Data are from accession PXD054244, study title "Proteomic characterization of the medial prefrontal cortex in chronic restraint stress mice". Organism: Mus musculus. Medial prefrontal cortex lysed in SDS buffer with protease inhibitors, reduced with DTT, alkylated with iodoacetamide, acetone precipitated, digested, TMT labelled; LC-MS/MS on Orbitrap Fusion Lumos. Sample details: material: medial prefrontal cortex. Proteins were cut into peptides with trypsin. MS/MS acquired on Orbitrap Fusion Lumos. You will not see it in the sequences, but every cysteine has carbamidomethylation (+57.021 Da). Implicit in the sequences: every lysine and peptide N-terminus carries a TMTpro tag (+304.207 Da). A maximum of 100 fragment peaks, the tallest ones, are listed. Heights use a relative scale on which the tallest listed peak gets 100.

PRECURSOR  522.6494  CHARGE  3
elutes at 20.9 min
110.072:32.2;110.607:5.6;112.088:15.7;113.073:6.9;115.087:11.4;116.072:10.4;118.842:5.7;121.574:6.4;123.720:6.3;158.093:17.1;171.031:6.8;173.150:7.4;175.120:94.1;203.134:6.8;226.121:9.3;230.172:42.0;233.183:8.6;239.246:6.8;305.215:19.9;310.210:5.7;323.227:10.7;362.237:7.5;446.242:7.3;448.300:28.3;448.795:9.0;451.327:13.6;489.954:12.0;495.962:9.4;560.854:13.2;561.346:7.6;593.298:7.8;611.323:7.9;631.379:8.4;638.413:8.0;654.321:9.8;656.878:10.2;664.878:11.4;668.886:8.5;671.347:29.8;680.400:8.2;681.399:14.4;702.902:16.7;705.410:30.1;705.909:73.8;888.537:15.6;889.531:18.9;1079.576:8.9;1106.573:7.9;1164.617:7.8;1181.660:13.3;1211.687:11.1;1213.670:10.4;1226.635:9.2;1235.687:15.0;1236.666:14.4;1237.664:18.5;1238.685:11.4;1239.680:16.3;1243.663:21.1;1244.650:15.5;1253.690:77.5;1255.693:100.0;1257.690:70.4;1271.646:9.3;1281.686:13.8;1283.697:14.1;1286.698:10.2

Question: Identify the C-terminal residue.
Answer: It is arginine (R).

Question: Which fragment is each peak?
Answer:
175.120 → y1
671.347 → y6
448.300 → b3^2
305.215 → intact tag
158.093 → y1-NH3
112.088 → imm R-NH3
560.854 → b5^2
654.321 → y6-NH3
362.237 → b1
446.242 → y4

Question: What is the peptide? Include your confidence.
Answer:
* GKTPQVGDR - 90%

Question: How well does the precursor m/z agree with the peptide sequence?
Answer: The calculated m/z is 522.6467, so the error is +5.2 ppm.

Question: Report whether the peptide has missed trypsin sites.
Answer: The number of missed sites is 1: after K2.